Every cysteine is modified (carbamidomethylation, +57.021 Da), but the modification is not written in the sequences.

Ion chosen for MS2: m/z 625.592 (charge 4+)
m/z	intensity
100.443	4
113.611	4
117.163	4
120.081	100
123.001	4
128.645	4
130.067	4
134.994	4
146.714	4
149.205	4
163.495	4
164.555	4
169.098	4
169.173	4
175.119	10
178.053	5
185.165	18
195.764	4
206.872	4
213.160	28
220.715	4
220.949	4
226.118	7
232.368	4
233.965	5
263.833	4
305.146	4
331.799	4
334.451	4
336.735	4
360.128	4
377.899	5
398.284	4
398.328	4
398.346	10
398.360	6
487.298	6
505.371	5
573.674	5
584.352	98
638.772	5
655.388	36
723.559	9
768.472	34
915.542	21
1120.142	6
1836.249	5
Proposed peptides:
  VLVNLNHPPEEENVFLAPQLAR 90%
Mods: none
Matched intensity: 69%
Cleavages seen: 7 of 21
Protein match: Helicase ARIP4 (RAD54L2, Q9Y4B4)
Location: 248-269
Organism: Homo sapiens
Residues whose order the peaks leave open: V1-L2, V3-V14, Q19-A21
Labelled peaks:
imm. F: 120.081
y5: 584.352
y6: 655.388
y7: 768.472
b2: 213.160
y8: 915.542
a2: 185.165
y1: 175.119
int. PQ: 226.118
y4: 487.298
int. AP: 169.098

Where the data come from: Sample origin: Homo sapiens. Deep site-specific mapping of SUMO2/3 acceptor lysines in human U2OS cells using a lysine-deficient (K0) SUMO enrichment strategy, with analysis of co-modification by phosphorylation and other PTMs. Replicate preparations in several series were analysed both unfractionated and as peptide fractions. Sample details: strain: U2OS; material: cells; method: Q Exactive HF; fraction: F4. Proteins were cut into peptides with trypsin. Fragmentation was carried out by HCD.